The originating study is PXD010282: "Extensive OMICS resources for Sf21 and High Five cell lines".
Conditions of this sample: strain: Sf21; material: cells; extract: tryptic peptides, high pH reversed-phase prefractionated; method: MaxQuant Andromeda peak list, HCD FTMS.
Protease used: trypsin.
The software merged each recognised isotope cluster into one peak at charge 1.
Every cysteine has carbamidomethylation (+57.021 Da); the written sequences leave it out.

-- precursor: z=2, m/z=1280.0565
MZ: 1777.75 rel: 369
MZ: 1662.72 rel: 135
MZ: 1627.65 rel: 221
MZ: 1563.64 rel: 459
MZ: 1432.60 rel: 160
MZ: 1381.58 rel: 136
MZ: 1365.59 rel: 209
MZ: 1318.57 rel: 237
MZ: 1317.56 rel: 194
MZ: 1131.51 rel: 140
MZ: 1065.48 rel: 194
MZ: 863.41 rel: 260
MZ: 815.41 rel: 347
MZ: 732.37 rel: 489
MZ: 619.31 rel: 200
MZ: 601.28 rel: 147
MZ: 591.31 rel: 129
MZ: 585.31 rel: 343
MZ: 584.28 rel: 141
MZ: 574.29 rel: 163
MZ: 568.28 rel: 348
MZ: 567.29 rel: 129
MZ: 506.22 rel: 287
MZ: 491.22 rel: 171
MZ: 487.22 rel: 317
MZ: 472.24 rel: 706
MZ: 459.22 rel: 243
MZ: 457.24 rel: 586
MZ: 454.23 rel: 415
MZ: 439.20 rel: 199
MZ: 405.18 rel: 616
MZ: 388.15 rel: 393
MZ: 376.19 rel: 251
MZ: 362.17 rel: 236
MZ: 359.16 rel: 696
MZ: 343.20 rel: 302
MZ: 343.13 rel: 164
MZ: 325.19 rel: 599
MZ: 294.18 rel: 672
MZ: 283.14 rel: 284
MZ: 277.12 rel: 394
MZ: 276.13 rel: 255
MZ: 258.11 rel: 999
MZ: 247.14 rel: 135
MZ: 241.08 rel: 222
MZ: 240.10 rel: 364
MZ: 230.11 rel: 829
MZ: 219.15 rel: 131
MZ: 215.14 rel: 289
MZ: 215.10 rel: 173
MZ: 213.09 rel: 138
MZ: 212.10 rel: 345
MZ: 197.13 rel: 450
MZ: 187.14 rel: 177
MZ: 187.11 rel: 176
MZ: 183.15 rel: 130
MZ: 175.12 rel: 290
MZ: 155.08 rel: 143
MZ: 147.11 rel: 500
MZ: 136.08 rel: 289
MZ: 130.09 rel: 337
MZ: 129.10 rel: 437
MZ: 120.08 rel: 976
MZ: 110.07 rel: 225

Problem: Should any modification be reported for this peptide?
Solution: Yes, as follows: oxidation on M9.

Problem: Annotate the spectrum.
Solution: 147.11 -> y(1)+ +K; 294.18 -> y(2)+ +F; 457.24 -> y(3)+ +Y; 585.31 -> y(4)+ +Q; 732.37 -> y(5)+ +F; 863.41 -> y(6)+ +M; 1065.48 -> y(8)+ +SD; 1365.59 -> y(11)+ +GEN; 1627.65 -> y(13)+ +M(+15.99)D; 215.14 -> b(2)+ +LT; 343.20 -> b(3)+ +Q; 472.24 -> b(4)+ +E; 619.31 -> b(5)+ +F; 129.10 -> y(1)-H2O+; 130.09 -> y(1)-NH3+; 568.28 -> y(4)-NH3+; 1563.64 -> y(13)-CH4SO+; 1662.72 -> y(14)-CH4SO+; 1777.75 -> y(15)-CH4SO+; 197.13 -> b(2)-H2O+; 325.19 -> b(3)-H2O+; 454.23 -> b(4)-H2O+; 187.14 -> a(2)+; 591.31 -> a(5)+; 187.11 -> internal-VD-CO; 212.10 -> internal-TQ-H2O; 215.10 -> internal-VD; 219.15 -> internal-FV-CO; 230.11 -> internal-TQ; 240.10 -> internal-QE-H2O; 247.14 -> internal-FV; 258.11 -> internal-QE; 276.13 -> internal-FQ; 277.12 -> internal-EF; 359.16 -> internal-TQE; 362.17 -> internal-FVD; 376.19 -> internal-EFV; 388.15 -> internal-GENS; 405.18 -> internal-QEF; 439.20 -> internal-FQY; 491.22 -> internal-EFVD; 506.22 -> internal-TQEF; 120.08 -> imm. F; 136.08 -> imm. Y

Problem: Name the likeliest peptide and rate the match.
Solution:
* LTQEFVDVM(+15.99)DGENSDMFQYFK, probability 0.99

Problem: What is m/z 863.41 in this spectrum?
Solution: The peak at m/z 863.41 is assigned to y(6)+, which represents the last 6 residues (MFQYFK), charge 1+.

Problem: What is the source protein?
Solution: Phosphatidylinositol 4-kinase beta (LOC118268102, A0A9R0EC43, Spodoptera frugiperda), residues 714 to 734.